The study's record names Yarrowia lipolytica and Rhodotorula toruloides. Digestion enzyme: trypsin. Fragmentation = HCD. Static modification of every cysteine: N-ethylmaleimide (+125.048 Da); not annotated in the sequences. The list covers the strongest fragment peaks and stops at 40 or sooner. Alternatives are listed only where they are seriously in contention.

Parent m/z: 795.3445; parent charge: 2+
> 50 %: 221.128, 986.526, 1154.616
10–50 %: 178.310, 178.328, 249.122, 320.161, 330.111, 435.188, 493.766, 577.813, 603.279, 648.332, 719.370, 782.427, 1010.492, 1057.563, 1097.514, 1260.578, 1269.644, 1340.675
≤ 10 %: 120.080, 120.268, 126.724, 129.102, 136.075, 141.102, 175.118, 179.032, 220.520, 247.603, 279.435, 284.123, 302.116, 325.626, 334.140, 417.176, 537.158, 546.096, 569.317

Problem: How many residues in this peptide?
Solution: 13 residues.

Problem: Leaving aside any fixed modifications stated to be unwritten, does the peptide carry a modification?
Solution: No, none to report.

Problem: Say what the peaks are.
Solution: 175.118 y1+, 569.317 y5+, 782.427 y8+, 1097.514 y10+, 1260.578 y11+, 330.111 b2+, 302.116 a2+, 136.075 Y immonium

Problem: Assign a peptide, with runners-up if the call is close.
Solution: TCYSCGGVGHLSR
ID confidence: 0.99
Could also be: none